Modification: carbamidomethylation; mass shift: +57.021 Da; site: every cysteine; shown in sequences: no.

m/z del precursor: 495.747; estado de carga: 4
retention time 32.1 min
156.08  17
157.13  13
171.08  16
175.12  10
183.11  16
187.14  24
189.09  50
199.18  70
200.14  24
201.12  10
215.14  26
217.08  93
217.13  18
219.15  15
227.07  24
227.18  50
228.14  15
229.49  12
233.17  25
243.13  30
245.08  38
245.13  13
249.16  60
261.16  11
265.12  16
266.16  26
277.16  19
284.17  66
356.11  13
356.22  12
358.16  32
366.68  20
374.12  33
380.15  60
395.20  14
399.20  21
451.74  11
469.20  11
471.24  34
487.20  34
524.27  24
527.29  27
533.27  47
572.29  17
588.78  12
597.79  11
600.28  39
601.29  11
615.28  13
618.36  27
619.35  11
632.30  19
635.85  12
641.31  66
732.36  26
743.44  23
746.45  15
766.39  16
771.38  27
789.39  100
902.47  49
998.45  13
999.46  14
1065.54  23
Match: LLEDEVSEYIFDKDHK - 99%
Modifications: none | Matched intensity: 75% | Residues whose order the peaks leave open: F11-D12, H15-K16
Assignments: 789.39 -> y6, 217.08 -> SE internal, 199.18 -> a2, 284.17 -> y2, 641.31 -> y10^2, 380.15 -> SEY internal, 249.16 -> YI-28 internal, 227.18 -> b2, 189.09 -> SE-28 internal, 902.47 -> y7, 533.27 -> y8^2, 600.28 -> b5, 245.08 -> ED internal, 471.24 -> b4, 487.20 -> LEDE internal, 374.12 -> EDE internal, 358.16 -> LED internal, 243.13 -> LE internal, 771.38 -> y6-18, 527.29 -> y4, 215.14 -> LE-28 internal, 266.16 -> y2-18, 233.17 -> IF-28 internal, 227.07 -> ED-18 internal, 524.27 -> y8-18^2, 1065.54 -> y8, 399.20 -> y3, 632.30 -> y10-18^2, 277.16 -> YI internal, 572.29 -> a5, 395.20 -> y6^2, 356.11 -> EDE-18 internal, 588.78 -> y9-18^2, 356.22 -> b3, 261.16 -> IF internal, 451.74 -> y7^2, 597.79 -> y9^2

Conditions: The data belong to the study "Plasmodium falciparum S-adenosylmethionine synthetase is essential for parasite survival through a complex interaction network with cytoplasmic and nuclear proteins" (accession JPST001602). Experimental condition: organism: Plasmodium falciparum; strain: NF54; extract: streptavidin pull-down of biotinylated proteins; method: nanoLC-MS/MS Orbitrap Exploris 480 DDA positive mode. The peptides result from digestion with trypsin. MS/MS fragmentation: HCD.